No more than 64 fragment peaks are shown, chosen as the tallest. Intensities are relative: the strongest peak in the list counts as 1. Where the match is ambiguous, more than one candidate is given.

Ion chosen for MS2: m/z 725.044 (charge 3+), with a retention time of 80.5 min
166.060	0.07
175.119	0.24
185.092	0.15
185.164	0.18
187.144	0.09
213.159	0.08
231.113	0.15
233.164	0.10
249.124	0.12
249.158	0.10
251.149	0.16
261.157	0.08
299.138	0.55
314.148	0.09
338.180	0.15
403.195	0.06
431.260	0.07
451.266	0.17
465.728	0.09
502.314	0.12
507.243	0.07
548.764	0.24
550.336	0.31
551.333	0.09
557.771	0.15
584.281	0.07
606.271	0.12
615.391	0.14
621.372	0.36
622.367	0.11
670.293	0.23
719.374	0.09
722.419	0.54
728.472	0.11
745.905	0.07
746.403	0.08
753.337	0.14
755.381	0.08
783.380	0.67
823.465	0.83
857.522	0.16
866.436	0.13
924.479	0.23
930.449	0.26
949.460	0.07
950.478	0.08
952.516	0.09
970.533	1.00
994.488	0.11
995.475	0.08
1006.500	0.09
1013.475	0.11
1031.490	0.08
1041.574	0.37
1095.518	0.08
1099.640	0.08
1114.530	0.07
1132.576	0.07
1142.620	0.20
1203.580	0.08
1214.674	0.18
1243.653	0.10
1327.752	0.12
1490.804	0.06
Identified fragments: 175.119 is y1, 338.180 is y2, 451.266 is y3, 550.336 is y4, 621.372 is y5, 722.419 is y6, 823.465 is y7, 970.533 is y8, 1041.574 is y9, 1142.620 is y10, 1243.653 is y11, 251.149 is b2, 670.293 is b6, 783.380 is b7, 930.449 is b8, 465.728 is b8(2+), 1031.490 is b9, 1203.580 is b11, 952.516 is y8-18, 1013.475 is b9-18, 507.243 is b9-18(2+), 1114.530 is b10-18, 557.771 is b10-18(2+), 755.381 is a7, 719.374 is prec-17(3+), 185.164 is VL-28 internal, 213.159 is VL internal, 231.113 is FT-18 internal, 249.124 is FT internal
Best match: IHM[+15.9949]NTGLFTTAFTTAVLYR - 0.99
Calculated mass: 2172.1038 Da
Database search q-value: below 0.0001
Protein's organism: Nasonia vitripennis
Measured neutral mass: 2172.110 Da
Stretches of unproven order: I1-H2, M3-G6

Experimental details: Origin (species): Nasonia vitripennis. The sample was digested using trypsin. Spectra were acquired on Q Exactive HF.